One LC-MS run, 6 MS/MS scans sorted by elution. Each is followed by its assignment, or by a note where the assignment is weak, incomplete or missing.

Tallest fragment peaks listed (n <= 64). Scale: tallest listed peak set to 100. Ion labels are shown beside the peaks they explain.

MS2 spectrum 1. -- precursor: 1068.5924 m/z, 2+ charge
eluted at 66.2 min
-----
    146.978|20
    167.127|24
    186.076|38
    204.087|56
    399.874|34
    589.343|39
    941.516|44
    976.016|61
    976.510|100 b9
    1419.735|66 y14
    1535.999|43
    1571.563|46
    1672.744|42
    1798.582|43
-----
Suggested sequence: LFQVRASSSGATRAVEVMPK picked at isotope +2
Confidence: 0.35

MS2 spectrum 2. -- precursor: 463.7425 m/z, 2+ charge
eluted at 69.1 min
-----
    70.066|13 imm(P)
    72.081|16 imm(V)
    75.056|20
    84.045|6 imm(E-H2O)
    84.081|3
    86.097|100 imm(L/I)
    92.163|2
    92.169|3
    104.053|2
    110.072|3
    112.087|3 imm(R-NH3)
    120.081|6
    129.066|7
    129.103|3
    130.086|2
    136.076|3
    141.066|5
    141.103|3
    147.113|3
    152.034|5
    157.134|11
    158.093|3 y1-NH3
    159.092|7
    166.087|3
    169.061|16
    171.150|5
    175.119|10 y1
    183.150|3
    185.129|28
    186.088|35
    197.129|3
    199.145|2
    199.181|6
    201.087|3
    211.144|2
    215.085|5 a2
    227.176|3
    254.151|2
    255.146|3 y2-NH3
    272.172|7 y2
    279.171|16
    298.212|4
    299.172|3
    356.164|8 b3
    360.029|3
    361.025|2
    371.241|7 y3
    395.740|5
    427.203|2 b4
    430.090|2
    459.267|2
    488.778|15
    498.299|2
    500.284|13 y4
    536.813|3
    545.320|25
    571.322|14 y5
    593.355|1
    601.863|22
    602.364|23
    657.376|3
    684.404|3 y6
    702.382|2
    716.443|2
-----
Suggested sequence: C(pyrocam)VLAEVPR
Confidence: 0.75

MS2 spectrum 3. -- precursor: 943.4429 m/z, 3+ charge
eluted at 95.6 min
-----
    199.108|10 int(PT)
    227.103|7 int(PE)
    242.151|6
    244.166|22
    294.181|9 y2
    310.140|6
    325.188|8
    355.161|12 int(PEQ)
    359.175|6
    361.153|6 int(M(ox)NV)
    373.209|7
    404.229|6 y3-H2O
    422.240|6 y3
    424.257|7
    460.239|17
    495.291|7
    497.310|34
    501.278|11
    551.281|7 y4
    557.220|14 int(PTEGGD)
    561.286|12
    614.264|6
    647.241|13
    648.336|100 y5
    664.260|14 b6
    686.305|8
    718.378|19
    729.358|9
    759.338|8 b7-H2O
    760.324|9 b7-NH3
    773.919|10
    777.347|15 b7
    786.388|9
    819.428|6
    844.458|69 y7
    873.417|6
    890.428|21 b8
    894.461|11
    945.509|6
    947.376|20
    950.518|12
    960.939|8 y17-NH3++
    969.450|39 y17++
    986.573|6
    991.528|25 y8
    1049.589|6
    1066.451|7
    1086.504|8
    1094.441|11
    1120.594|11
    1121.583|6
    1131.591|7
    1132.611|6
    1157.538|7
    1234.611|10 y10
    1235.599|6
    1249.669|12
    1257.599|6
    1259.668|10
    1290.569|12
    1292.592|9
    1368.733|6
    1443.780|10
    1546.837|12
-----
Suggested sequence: SSEM(ox)NVLIPTEGGDFNEFPVPEQFK picked at isotope +1
Confidence: 0.90

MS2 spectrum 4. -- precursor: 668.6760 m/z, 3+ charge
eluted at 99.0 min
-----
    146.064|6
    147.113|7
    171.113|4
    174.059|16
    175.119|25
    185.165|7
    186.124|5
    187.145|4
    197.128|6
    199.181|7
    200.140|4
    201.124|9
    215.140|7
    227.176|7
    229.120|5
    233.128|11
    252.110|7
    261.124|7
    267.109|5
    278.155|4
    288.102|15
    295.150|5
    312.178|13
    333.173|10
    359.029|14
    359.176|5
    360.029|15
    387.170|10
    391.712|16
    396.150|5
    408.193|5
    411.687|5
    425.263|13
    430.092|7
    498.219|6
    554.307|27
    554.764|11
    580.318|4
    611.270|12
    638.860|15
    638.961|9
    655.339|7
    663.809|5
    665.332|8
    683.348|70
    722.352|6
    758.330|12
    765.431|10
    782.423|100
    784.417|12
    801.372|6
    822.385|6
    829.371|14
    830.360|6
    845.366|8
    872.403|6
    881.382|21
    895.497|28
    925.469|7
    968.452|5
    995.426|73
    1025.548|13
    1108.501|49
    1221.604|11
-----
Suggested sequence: no reliable match

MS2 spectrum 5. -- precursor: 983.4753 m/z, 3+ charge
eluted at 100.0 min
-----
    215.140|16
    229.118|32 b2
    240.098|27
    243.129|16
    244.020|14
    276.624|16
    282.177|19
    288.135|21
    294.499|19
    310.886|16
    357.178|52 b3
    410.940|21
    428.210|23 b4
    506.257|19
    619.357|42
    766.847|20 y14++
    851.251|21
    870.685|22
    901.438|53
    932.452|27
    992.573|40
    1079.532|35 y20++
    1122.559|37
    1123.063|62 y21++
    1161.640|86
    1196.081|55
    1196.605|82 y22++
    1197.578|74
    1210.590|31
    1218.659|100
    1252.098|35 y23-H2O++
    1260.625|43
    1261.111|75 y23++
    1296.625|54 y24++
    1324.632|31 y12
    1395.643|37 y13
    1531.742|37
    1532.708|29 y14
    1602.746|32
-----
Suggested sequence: VEQAEFSDLNLVAHAN(deam)GGFSVDMEVLR
Confidence: 0.40

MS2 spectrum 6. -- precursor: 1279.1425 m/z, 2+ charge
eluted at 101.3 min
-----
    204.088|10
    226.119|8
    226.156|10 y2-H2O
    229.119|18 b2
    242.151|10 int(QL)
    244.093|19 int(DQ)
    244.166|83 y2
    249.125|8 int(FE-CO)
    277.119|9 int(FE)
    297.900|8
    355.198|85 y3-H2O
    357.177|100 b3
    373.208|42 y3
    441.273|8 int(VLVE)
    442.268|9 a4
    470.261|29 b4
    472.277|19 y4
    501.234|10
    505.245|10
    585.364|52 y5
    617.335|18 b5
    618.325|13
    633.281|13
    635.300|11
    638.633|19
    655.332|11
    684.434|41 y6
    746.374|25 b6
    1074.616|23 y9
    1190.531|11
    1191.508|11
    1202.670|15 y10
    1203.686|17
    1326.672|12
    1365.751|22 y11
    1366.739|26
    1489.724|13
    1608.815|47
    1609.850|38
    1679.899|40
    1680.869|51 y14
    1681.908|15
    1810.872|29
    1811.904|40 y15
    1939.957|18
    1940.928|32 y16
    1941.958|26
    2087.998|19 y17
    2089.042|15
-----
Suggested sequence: LDQLFEMADQ(deam)YQYQVVLVEPK
Confidence: 0.70

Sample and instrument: Source organism: Mus musculus. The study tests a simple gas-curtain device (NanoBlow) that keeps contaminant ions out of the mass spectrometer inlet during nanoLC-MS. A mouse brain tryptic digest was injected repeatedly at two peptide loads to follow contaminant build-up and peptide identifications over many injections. Experimental condition: material: brain tryptic digest; dose: 100 ng peptide injected. Enzyme: trypsin. The peptide ions were fragmented by HCD; the mass spectrometer was Q Exactive.